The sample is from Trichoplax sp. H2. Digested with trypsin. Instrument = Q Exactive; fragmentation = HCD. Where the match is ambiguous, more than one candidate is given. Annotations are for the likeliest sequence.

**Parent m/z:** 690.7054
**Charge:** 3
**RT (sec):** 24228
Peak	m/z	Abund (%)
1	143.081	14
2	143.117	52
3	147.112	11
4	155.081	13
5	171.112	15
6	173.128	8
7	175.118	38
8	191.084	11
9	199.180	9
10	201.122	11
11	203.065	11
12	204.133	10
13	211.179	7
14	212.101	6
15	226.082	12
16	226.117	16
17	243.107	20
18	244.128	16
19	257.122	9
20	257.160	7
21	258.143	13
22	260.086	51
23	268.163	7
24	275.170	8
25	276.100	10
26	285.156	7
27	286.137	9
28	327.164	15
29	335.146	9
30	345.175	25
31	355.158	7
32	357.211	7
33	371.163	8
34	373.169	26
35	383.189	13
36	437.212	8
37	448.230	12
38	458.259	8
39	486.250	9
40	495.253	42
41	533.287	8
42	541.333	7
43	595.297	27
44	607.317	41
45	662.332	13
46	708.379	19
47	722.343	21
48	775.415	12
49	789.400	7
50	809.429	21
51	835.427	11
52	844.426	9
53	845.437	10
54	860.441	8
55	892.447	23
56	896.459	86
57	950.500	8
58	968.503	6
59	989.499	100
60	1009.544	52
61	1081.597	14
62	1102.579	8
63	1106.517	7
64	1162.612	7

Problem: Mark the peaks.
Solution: a2 (143.117) | b2 (171.112) | y1 (175.118) | a3 (257.160) | int. LPG (268.163) | b3 (285.156) | int. GLN(deam) (286.137) | int. LDK (357.211) | int. NQQ (371.163) | int. PGLN(deam) (383.189) | y3 (437.212) | y9-H2O²⁺ (486.250) | y9²⁺ (495.253) | y5 (607.317) | y6 (722.343) | y7 (835.427) | y8 (892.447) | y17²⁺ (950.500) | b9 (968.503) | y9 (989.499) | b10 (1081.597) | y10 (1102.579)

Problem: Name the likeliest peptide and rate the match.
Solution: GINQQALDKLPGLN(deam)GLFDR
Confidence in the match: confident

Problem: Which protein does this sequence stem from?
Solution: Uncharacterized protein (TRIADDRAFT_63905, B3RTI7, Trichoplax adhaerens), residues 168 to 186.

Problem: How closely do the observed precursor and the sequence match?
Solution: Taking 690.7041 as the calculated m/z, the error equals +1.8 ppm.

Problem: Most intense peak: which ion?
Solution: m/z 989.499 is labelled y9, which refers to the last 9 residues (PGLNGLFDR), charge 1+.